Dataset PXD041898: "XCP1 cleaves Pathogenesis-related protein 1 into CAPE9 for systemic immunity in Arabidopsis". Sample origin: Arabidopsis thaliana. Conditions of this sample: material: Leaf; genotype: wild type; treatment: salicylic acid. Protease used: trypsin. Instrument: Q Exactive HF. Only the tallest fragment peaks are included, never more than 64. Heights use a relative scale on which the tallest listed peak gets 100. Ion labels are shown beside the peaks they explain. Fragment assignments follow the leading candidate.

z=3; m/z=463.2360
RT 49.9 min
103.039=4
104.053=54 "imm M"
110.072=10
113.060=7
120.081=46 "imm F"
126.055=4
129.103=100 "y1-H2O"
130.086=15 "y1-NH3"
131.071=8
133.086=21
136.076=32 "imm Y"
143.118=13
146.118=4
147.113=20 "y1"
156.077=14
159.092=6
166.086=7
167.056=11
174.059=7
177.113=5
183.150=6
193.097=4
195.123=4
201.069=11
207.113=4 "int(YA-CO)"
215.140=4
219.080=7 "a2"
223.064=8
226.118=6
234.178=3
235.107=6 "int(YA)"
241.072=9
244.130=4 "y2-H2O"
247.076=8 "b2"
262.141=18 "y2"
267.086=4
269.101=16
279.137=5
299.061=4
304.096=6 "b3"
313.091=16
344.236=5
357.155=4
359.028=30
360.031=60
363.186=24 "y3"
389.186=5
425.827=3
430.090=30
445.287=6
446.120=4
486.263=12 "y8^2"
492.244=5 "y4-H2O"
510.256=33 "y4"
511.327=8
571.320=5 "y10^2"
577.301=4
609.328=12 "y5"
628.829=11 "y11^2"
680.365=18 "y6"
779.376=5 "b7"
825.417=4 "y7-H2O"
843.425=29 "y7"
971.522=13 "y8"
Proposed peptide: MDGIKYAVFTDK - very strong, 99%
Modified residues: none
Chemical formula: C63H98N14O19S
Bonds covered: 11 of 11
Source protein: Large ribosomal subunit protein uL23cz/uL23cy (rpl23-A, P61845)
Observed mass: 1386.686 Da
Stretches of unproven order: none